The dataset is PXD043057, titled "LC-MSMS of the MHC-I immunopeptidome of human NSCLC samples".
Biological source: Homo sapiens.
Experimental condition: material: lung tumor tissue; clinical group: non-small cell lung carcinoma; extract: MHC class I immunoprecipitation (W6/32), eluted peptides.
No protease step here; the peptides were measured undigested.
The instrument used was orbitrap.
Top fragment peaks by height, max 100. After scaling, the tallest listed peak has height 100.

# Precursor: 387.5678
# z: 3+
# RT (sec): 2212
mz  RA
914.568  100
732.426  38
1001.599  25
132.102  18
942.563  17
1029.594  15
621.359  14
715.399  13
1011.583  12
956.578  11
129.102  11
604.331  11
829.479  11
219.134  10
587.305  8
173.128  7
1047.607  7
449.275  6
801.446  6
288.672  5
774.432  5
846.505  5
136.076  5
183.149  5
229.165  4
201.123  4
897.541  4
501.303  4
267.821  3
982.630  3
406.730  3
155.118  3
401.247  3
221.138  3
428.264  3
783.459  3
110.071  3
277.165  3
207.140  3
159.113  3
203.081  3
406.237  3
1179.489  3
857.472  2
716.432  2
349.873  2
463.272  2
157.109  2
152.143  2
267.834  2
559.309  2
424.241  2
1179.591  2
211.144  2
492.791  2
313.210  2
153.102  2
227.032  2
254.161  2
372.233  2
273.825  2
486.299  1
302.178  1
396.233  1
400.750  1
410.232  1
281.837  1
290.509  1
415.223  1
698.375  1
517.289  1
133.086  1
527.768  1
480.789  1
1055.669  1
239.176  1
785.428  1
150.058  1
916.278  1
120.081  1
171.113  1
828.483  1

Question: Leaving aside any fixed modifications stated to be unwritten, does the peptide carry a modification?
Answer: Nope.

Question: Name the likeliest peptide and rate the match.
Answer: RRQYKPLSL (99%)

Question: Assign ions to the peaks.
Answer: 132.102 y1, 136.076 Imm-Y, 157.109 b2^2, 201.123 y2-H2O, 219.134 y2, 221.138 b3^2, 313.210 b2, 406.237 b6-H2O^2, 406.730 b6-NH3^2, 424.241 b3-NH3, 463.272 b7-NH3^2, 587.305 b4-NH3, 604.331 b4, 715.399 b5-NH3, 732.426 b5, 829.479 b6, 914.568 a7, 942.563 b7, 1001.599 a8, 1011.583 b8-H2O, 1029.594 b8

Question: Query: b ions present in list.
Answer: b2, b3, b4, b5, b6, b7 and b8.